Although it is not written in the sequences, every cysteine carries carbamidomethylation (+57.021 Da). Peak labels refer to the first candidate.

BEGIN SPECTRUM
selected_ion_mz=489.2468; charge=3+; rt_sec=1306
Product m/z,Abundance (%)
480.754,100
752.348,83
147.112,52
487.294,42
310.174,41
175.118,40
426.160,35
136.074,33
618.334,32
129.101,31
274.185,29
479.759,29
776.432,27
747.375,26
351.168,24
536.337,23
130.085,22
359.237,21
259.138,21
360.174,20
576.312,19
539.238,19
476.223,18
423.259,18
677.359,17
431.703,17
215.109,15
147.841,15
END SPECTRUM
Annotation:
175.118 → y1+
359.237 → y3+
487.294 → y4+
618.334 → y5+
747.375 → y6+
431.703 → y7++
476.223 → b4+
360.174 → b6++
351.168 → b6-H2O++
Rank 1: RGFDKDEMQAIR, probability 99%
Mods: none; Elemental formula: C61H100N20O20S; Theoretical neutral mass: 1464.7143 Da; Bonds covered: 7 of 11; Neutral mass: 1464.719 Da; Residues whose order the peaks leave open: R1-D4, A10-I11

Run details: Digested with trypsin. These are HCD spectra acquired on Orbitrap Exploris 480.